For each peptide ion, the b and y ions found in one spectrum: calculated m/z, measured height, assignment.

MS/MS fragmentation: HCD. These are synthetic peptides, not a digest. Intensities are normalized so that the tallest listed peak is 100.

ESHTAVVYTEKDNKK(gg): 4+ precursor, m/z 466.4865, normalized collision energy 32
(195.129,1) [y2++]
(252.150,1) [y3++]
(261.156,26) [y1+]
(263.616,3) [b5++]
(313.151,3) [b6++]
(354.141,10) [b3+]
(373.711,16) [y5++]
(380.528,3) [y8+++]
(389.251,15) [y2+]
(438.233,12) [y6++]
(455.188,14) [b4+]
(488.757,71) [y7++]
(503.294,17) [y3+]
(526.226,52) [b5+]
(549.621,1) [y13+++]
(570.288,100) [y8++]
(578.632,2) [y14+++]
(618.321,29) [y4+]
(619.822,19) [y9++]
(625.294,71) [b6+]
(669.357,2) [y10++]
(724.362,15) [b7+]
(746.416,32) [y5+]
(755.399,1) [y12++]
(875.458,20) [y6+]
(976.506,14) [y7+]
(1139.569,3) [y8+]

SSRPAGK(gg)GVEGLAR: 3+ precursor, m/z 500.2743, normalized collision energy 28
(175.071,2) [b2+]
(175.119,6) [y1+]
(246.156,5) [y2+]
(322.690,3) [y6++]
(331.172,20) [b3+]
(351.201,1) [y7++]
(359.240,3) [y3+]
(399.714,29) [b7++]
(416.262,50) [y4+]
(428.225,12) [b4+]
(472.270,9) [y8++]
(477.759,23) [b9++]
(499.262,13) [b5+]
(500.780,5) [y9++]
(542.281,9) [b10++]
(545.304,100) [y5+]
(556.284,15) [b6+]
(570.791,1) [b11++]
(584.825,11) [y11++]
(627.333,2) [b12++]
(644.373,21) [y6+]
(662.876,9) [y12++]
(701.394,69) [y7+]
(706.392,5) [y13++]
(798.422,12) [b7+]
(855.443,9) [b8+]
(954.512,2) [b9+]

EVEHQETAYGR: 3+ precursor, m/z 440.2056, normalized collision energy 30
(175.119,15) [y1+]
(198.106,7) [y3++]
(229.118,2) [b2+]
(232.140,40) [y2+]
(233.624,3) [y4++]
(395.204,100) [y3+]
(466.241,79) [y4+]
(481.228,11) [y8++]
(545.749,5) [y9++]
(567.289,33) [y5+]
(595.283,3) [y10++]
(696.331,12) [y6+]
(752.321,1) [b6+]
(824.390,15) [y7+]

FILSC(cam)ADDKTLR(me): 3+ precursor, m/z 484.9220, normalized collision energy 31
(189.135,7) [y1+]
(261.160,17) [b2+]
(302.219,1) [y2+]
(323.698,5) [y5++]
(403.266,8) [y3+]
(416.730,4) [y7++]
(496.745,40) [y8++]
(531.361,10) [y4+]
(540.261,79) [y9++]
(596.803,100) [y10++]
(646.388,11) [y5+]
(653.345,10) [y11++]
(761.415,21) [y6+]
(832.452,29) [y7+]
(992.483,14) [y8+]
(1079.515,12) [y9+]

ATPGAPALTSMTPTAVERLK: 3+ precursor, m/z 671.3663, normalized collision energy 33
(147.113,8) [y1+]
(173.092,14) [b2+]
(270.145,2) [b3+]
(327.166,2) [b4+]
(358.227,2) [y6++]
(408.751,2) [y7++]
(416.298,6) [y3+]
(457.277,35) [y8++]
(507.801,7) [y9++]
(545.341,9) [y4+]
(616.837,2) [y11++]
(644.409,14) [y5+]
(667.361,5) [y12++]
(715.446,16) [y6+]
(723.903,5) [y13++]
(759.421,4) [y14++]
(807.948,38) [y15++]
(816.494,14) [y7+]
(843.466,3) [y16++]
(871.977,7) [y17++]
(913.547,100) [y8+]
(920.503,18) [y18++]
(1014.594,20) [y9+]
(1145.635,9) [y10+]
(1232.667,14) [y11+]
(1333.714,12) [y12+]
(1446.798,3) [y13+]

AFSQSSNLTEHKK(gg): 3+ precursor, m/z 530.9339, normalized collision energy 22
(219.113,15) [b2+]
(306.145,2) [b3+]
(535.783,4) [y8++]
(579.299,15) [y9++]
(643.328,9) [y10++]
(686.844,100) [y11++]
(760.379,3) [y12++]

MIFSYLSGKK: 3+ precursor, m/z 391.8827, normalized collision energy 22
(147.113,4) [y1+]
(210.134,3) [y4++]
(245.132,16) [b2+]
(266.676,2) [y5++]
(275.208,2) [y2+]
(332.229,4) [y3+]
(348.208,3) [y6++]
(391.724,15) [y7++]
(419.261,31) [y4+]
(465.258,100) [y8++]
(479.232,3) [b4+]
(521.800,32) [y9++]
(532.345,14) [y5+]
(642.296,2) [b5+]
(695.409,19) [y6+]
(782.441,24) [y7+]
(929.509,4) [y8+]

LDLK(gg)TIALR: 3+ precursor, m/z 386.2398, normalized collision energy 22
(175.119,7) [y1+]
(180.124,3) [y3++]
(229.118,16) [b2+]
(236.666,5) [y4++]
(287.190,2) [y5++]
(288.203,15) [y2+]
(292.674,9) [b4++]
(342.202,5) [b3+]
(343.198,4) [b5++]
(359.240,100) [y3+]
(399.740,2) [b6++]
(408.259,9) [y6++]
(464.801,14) [y7++]
(472.324,26) [y4+]
(522.314,9) [y8++]
(573.372,27) [y5+]
(584.340,7) [b4+]
(685.388,18) [b5+]
(798.472,1) [b6+]
(815.510,2) [y6+]

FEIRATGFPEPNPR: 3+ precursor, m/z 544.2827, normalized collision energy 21
(242.137,8) [y4++]
(277.118,4) [b2+]
(355.185,100) [y6++]
(388.208,3) [b7++]
(428.719,3) [y7++]
(461.743,13) [b8++]
(483.267,44) [y4+]
(510.269,7) [b9++]
(574.790,10) [b10++]
(612.310,6) [y5+]
(677.865,11) [y12++]
(709.363,44) [y6+]
(742.386,3) [y13++]
(775.410,15) [b7+]
(922.478,68) [b8+]
(1148.573,3) [b10+]